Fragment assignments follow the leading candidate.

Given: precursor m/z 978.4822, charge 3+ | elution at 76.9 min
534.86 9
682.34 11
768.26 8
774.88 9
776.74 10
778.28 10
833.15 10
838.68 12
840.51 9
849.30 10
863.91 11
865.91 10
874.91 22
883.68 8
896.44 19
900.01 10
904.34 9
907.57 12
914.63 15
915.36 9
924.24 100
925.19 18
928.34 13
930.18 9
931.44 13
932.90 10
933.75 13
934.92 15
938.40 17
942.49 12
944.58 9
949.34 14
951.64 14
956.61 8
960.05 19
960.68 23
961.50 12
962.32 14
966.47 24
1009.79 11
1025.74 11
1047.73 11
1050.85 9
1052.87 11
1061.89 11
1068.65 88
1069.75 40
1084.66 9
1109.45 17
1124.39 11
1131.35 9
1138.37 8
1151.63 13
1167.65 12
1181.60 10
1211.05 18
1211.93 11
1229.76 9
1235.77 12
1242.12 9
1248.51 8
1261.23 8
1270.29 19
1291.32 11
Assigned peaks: y9 1068.65; y10 +V 1167.65; b9 951.64; b11 +TV 1151.63; b16++ 833.15; b17++ +T 883.68; b18-H2O++ 924.24; y14++ or b15++ 776.74; y9 M+1 1069.75
ID: SDAESYLGQTVTEAVITVPAYFTDAQR selected as M+1
Assignment confidence: 65%
Could also be: none
Neutral mass: 2932.425 Da (M+1 peak)

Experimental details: The sample under study is from Clostridioides difficile 050-P50-2011. The protease here was trypsin. The peptide ions were fragmented by CID; the mass spectrometer was LTQ Orbitrap Elite. The fragment scans are low resolution (about ±0.5 m/z).